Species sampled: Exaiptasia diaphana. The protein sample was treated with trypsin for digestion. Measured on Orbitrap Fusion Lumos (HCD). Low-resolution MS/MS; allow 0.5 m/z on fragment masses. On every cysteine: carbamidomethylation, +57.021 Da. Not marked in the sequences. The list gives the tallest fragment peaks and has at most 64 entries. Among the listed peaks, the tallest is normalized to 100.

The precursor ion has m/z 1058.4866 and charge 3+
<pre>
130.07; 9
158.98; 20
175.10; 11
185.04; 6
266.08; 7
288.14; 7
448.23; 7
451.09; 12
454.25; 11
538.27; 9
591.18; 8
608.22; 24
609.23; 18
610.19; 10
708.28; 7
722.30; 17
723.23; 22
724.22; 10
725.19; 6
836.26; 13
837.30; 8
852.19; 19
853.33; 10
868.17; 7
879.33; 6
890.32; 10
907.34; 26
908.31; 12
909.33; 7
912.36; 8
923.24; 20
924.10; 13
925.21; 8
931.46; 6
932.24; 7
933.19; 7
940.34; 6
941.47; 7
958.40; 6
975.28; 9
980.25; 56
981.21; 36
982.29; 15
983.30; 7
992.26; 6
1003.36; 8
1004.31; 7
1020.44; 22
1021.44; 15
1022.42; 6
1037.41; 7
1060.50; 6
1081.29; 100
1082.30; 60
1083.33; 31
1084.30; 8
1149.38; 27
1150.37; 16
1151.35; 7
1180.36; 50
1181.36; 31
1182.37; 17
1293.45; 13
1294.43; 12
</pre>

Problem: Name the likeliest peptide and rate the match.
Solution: GAHNASALNALEWTDNNTLVTGAEDCCLR 99%

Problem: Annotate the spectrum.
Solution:
175.10,y1
288.14,y2
448.23,y3
608.22,y4
723.23,y5
852.19,y6
923.24,y7
980.25,y8
1081.29,y9
1180.36,y10
1293.45,y11
266.08,b3
451.09,b5
722.30,b8
836.26,b9
907.34,b10
454.25,b10(2+)
1020.44,b11
1149.38,b12
1003.36,b11-17
879.33,a10
890.32,b17(2+) or b10-17
158.98,imm(W)
724.22,y5+i
837.30,b9+i
853.33,y6+i
908.31,b10+i
924.10,y7+i
981.21,y8+i
1021.44,b11+i
1082.30,y9+i
1150.37,b12+i
1181.36,y10+i
1294.43,y11+i